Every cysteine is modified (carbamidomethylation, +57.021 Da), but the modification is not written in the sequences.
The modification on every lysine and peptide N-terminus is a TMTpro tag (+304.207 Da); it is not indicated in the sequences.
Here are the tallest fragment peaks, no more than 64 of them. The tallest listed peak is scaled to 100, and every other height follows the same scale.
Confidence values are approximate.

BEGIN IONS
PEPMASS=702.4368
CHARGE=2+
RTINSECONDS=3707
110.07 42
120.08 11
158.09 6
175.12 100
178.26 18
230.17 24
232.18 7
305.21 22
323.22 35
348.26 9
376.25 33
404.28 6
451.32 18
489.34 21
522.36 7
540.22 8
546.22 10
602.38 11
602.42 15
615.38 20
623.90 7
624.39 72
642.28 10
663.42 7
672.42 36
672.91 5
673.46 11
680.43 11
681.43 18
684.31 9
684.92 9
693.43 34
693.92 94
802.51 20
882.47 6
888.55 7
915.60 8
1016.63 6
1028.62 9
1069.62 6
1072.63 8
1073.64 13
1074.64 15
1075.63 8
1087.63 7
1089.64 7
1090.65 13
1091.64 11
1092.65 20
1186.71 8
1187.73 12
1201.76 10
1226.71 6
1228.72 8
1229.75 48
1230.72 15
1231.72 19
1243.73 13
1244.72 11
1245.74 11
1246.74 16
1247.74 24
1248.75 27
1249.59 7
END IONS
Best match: AILAELTGRR (almost certain, 99%)
Mass error: +0.7 ppm
Share of listed intensity explained: 38%
Backbone bonds with an ion: 6 of 9
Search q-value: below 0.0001
Protein match: Pyruvate dehydrogenase E1 component subunit alpha, somatic form, mitochondrial (Pdha1, P35486)
Species: Mus musculus
Precursor neutral mass: 1402.859 Da
Residues the ladder does not order: E5-T7, G8-R9
Ion assignments: y1-NH3 = 158.09; y1 = 175.12; tag ion = 305.21; a1 = 348.26; b1 = 376.25; b2 = 489.34; b3 = 602.42; b9^2+ = 615.38; b4 = 673.46; precursor-H2O^2+ = 693.43; precursor-NH3^2+ = 693.92; b7 = 1016.63; y9 = 1028.62; a9 = 1201.76; b9 = 1229.75

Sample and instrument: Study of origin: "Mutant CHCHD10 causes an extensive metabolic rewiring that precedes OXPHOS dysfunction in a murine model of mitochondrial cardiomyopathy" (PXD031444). Species sampled: Mus musculus. Conditions of this sample: material: heart. The peptides come from proteins digested with trypsin. The spectra come from Orbitrap Fusion Lumos, and fragmentation was by HCD.